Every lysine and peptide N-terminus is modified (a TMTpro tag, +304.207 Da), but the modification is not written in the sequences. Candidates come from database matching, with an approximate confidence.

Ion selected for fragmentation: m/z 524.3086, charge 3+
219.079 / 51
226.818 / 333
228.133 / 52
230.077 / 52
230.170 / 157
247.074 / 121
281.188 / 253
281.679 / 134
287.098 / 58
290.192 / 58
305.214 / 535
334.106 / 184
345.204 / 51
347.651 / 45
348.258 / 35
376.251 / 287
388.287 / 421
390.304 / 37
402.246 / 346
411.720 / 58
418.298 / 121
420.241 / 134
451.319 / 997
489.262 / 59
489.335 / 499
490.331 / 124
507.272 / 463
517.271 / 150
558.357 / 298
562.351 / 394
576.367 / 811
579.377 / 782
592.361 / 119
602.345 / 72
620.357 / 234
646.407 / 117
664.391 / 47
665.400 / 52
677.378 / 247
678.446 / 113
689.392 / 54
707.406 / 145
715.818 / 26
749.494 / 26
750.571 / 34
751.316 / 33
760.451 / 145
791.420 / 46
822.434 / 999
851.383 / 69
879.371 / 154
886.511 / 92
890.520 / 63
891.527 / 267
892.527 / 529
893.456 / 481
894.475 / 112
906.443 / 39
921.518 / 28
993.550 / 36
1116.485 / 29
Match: ALSMDAVQK - 99%
Modifications: only the fixed ones | Formula: C56[13C]14H121N13[15N]4O20S | Precursor error: -0.4 ppm | Matched intensity: 52% | Bond coverage: 8 of 8 | Precursor neutral mass: 1569.904 Da
Fragment annotation: 219.079: int SM, 228.133: int VQ, 247.074: int MD, 281.679: y2-17^2, 290.192: y2^2, 305.214: whole tag, 334.106: int SMD, 348.258: a1, 376.251: b1, 451.319: y1, 489.335: b2, 558.357: b3-18, 562.351: y2-17, 576.367: b3, 579.377: y2, 678.446: y3, 689.392: b4-18, 707.406: b4, 822.434: b5

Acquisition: Cleavage enzyme: trypsin. Measurements were performed with Orbitrap Fusion Lumos as the instrument.